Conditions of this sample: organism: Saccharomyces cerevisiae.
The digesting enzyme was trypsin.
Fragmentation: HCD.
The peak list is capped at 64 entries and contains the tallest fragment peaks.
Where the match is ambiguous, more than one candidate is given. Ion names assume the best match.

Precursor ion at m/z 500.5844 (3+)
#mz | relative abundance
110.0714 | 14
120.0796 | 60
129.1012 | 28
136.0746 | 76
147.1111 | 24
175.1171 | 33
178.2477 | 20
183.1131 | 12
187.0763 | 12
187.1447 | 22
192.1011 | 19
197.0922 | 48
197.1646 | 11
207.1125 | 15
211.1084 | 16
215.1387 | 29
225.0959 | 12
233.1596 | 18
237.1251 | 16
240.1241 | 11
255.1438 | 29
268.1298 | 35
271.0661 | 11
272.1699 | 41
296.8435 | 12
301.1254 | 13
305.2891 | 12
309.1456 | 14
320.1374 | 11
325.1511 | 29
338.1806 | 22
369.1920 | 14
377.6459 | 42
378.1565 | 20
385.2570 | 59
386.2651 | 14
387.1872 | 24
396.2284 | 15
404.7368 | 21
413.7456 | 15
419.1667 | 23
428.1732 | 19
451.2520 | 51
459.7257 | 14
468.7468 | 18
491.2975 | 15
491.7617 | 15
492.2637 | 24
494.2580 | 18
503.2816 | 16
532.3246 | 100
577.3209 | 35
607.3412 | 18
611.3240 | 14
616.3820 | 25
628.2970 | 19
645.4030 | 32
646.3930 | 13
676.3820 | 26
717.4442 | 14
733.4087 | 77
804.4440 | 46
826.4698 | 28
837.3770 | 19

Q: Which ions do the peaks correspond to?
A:
175.1171 y1
272.1699 y2
385.2570 y3
532.3246 y4
645.4030 y5
301.1254 b2
320.1374 b5(2+)
377.6459 b6(2+)
428.1732 b7(2+)
255.1438 y2-NH3
419.1667 b7-H2O(2+)
110.0714 immonium H
120.0796 immonium F
136.0746 immonium Y

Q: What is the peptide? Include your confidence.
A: YHSHNDTIFIPR (secure, 99%)

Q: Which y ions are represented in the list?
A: y1, y2, y3, y4 and y5.